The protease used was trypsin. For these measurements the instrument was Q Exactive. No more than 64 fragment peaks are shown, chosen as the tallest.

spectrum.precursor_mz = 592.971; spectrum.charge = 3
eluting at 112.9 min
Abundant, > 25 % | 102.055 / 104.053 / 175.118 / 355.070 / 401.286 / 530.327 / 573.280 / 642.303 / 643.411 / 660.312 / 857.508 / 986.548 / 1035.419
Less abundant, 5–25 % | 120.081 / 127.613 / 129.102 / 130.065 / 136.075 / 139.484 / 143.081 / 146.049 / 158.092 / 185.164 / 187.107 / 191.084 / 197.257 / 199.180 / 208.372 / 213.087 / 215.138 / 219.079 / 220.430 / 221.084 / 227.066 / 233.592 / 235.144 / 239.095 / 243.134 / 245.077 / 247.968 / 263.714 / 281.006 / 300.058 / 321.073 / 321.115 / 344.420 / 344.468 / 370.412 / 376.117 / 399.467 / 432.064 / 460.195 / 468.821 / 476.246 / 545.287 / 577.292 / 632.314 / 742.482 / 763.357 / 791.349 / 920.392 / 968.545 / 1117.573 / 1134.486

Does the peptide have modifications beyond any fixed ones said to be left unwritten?
No, there is none to report.

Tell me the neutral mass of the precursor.
Neutral mass = 3 × (m/z − 1.00728) = 1775.891 Da.

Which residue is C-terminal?
R (arginine).

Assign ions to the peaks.
* 102.055 = Imm-E
* 104.053 = Imm-M
* 158.092 = y1-NH3
* 175.118 = y1
* 191.084 = internal SM-CO
* 215.138 = internal LE-CO
* 219.079 = internal SM
* 227.066 = internal ED-H2O
* 243.134 = internal LE
* 245.077 = internal ED
* 376.117 = internal MED
* 401.286 = y3
* 460.195 = b4
* 530.327 = y4
* 545.287 = a5
* 573.280 = b5
* 632.314 = a6
* 642.303 = b6-H2O
* 643.411 = y5
* 660.312 = b6
* 742.482 = y6
* 763.357 = a7
* 791.349 = b7
* 857.508 = y7
* 920.392 = b8
* 968.545 = y8-H2O
* 986.548 = y8
* 1035.419 = b9
* 1134.486 = b10

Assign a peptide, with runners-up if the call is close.
RGDMLSMEDVLEILR 99%

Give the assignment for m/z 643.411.
The identity of the m/z 643.411 peak is y5: the last 5 residues (LEILR), charge 1+.

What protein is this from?
Septum site-determining protein MinD (minD, P0AEZ5, Escherichia coli), residues 190 to 204.

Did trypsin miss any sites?
Missed sites: 1, after R1.

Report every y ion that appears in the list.
y1, y3, y4, y5, y6, y7 and y8.